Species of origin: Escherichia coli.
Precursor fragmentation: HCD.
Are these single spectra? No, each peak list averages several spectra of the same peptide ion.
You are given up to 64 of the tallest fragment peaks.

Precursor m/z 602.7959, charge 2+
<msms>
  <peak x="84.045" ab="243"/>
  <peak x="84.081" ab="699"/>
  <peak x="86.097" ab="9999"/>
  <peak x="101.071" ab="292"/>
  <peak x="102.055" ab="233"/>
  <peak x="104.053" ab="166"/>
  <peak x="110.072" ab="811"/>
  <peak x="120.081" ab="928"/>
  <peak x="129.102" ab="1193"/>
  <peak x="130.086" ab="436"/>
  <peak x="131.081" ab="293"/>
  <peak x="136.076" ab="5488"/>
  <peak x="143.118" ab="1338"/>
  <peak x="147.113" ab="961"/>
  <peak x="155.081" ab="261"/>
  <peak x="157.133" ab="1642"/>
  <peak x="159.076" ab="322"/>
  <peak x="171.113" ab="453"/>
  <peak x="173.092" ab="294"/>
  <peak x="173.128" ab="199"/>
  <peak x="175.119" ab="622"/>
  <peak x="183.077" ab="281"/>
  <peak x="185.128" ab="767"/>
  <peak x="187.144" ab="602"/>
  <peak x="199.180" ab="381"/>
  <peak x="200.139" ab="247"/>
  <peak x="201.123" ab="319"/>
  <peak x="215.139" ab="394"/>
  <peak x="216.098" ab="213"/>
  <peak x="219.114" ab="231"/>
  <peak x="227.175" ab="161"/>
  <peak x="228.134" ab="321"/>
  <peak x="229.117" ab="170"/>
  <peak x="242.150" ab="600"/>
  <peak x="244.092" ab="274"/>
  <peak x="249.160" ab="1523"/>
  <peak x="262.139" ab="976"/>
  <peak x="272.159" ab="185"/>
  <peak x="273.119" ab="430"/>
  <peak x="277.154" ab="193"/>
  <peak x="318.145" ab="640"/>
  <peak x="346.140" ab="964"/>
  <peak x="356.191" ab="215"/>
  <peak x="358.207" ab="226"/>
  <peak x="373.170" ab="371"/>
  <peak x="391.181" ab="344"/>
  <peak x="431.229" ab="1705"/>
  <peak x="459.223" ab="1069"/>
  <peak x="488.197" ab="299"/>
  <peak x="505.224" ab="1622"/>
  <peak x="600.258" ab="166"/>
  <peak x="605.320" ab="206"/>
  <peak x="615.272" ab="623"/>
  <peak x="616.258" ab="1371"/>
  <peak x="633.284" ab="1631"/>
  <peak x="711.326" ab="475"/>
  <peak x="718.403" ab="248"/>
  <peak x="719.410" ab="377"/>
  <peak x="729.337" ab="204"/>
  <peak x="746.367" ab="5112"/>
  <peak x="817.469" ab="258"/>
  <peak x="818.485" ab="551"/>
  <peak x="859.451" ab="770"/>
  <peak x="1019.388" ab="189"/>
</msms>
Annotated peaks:
m/z 84.05: a1
m/z 84.08: imm(K-NH3)
m/z 86.10: imm(L/I)
m/z 101.07: imm(Q)
m/z 102.06: imm(E)
m/z 129.10: y1-H2O
m/z 130.09: y1-NH3
m/z 136.08: imm(Y)
m/z 147.11: y1
m/z 155.08: a2
m/z 183.08: b2
m/z 199.18: int IL-CO
m/z 216.10: int NE-CO
m/z 227.18: int IL
m/z 242.15: int LQ
m/z 244.09: int NE
m/z 249.16: int YI-CO
m/z 262.14: y2
m/z 277.15: int YI
m/z 318.15: a3
m/z 346.14: b3
m/z 356.19: int LQN
m/z 373.17: y3-H2O
m/z 391.18: y3
m/z 431.23: a4
m/z 459.22: b4
m/z 488.20: y4-NH3
m/z 505.22: y4
m/z 615.27: y5-H2O
m/z 616.26: y5-NH3
m/z 633.28: y5
m/z 729.34: y6-NH3
m/z 746.37: y6
m/z 859.45: y7
Suggested sequence: Q[-17.0265]AYILQNEDK - very high, 99%
Theoretical neutral mass: 1203.5772 Da; Share of listed intensity explained: 75%; From protein: Aerobic glycerol-3-phosphate dehydrogenase (glpD, P13035); Organism: Escherichia coli; Stretches of unproven order: Q1-A2